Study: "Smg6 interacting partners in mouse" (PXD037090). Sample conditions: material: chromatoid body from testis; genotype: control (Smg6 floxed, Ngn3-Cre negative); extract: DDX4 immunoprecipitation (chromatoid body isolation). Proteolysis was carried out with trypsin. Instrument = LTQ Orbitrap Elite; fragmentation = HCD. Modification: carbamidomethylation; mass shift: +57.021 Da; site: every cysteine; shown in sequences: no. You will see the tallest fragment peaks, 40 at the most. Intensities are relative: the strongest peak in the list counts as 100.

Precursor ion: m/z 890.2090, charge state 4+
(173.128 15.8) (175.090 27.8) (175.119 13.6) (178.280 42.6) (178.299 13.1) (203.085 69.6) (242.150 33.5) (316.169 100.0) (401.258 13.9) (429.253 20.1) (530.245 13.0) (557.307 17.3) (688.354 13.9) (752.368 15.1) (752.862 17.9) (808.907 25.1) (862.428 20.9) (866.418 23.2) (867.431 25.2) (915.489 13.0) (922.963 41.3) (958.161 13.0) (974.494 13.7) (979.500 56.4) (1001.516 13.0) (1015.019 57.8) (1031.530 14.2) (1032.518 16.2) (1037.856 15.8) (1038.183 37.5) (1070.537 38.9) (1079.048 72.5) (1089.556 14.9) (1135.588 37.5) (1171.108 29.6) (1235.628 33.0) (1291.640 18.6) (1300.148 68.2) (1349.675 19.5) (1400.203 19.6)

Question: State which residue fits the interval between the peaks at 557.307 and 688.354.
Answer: The residue mass of methionine (M) is 131.040, which matches the gap of 131.047.

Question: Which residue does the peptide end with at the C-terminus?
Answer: Arginine, written R.

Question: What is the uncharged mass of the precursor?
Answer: Result 3556.807 Da; calc: (m/z − 1.00728) × 4.

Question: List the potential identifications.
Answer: MALLQMATVEEAIQALIDLHNYNLGENHHLR
P(correct): 0.99

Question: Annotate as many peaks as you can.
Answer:
a2 175.090
y1 175.119
b2 203.085
internal-LQ 242.150
b3 316.169
a4 401.258
b4 429.253
b5 557.307
b6 688.354
y12^2+ 752.368
y13^2+ 808.907
y7 862.428
y14^2+ 866.418
y15^2+ 922.963
y16^2+ 979.500
y17^2+ 1015.019
b10-H2O 1070.537
y18^2+ 1079.048
y9 1089.556
y19^2+ 1135.588
y20^2+ 1171.108
y21^2+ 1235.628
y22-NH3^2+ 1291.640
y22^2+ 1300.148
y23^2+ 1349.675
y24^2+ 1400.203

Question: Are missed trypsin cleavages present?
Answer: Zero.

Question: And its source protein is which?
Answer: Polypyrimidine tract-binding protein 2 (Ptbp2, Q91Z31), residues 493 to 523.

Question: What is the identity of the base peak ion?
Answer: That peak, m/z 316.169, is b3: the first 3 residues (MAL), charge 1+.